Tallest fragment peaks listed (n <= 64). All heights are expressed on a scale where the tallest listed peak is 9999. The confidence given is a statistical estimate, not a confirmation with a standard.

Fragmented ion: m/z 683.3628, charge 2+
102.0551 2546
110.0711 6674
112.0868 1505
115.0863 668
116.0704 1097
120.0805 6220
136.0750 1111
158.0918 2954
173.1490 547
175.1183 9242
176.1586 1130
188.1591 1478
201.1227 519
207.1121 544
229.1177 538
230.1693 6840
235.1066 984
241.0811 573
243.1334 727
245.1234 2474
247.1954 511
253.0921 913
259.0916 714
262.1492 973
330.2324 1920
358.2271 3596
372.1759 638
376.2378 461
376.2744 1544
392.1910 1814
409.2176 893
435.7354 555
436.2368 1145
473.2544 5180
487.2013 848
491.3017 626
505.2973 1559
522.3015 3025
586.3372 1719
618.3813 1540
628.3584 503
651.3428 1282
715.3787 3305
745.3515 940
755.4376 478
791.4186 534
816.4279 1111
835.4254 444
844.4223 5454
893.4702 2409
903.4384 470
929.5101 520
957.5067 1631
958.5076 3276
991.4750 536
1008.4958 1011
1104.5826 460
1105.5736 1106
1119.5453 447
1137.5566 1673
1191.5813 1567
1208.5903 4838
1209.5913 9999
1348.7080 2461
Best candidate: (tmt)-QDLEEIFSR (prob. 99%)
Molecular formula: C57[13C]4H97N14[15N]O20; Calculated mass: 1364.7139 Da; Precursor error: -2.1 ppm; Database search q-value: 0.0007; From protein: RRM domain-containing protein (NEMVEDRAFT_v1g118934, A7SHW7); Organism: Nematostella vectensis; Neutral mass: 1364.711 Da
Peak assignments: 175.1183: y1, 230.1693: whole tag, 120.0805: immonium F, 844.4223: b5, 473.2544: b2, 358.2271: b1, 715.3787: b4, 522.3015: y4, 158.0918: y1-NH3, 102.0551: immonium E, 245.1234: y2-NH3, 893.4702: y7, 330.2324: a1, 392.1910: y3-NH3, 586.3372: b3, 957.5067: b6, 112.0868: immonium R-NH3, 651.3428: y5, 816.4279: a5, 1008.4958: y8, 235.1066: int(FS), 262.1492: y2, 409.2176: y3, 487.2013: int(DLEE), 243.1334: int(LE), 259.0916: int(EE), 372.1759: int(LEE), 241.0811: int(EE-H2O), 207.1121: int(FS-CO), 229.1177: int(DL), 991.4750: y8-NH3, 929.5101: a6, 201.1227: int(DL-CO), 1104.5826: b7

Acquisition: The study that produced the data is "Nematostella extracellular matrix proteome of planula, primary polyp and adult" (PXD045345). Taxon: Nematostella vectensis. Sample conditions: material: decellularized mesoglea (extracellular matrix). The proteins were cleaved with trypsin. MS used: Q Exactive.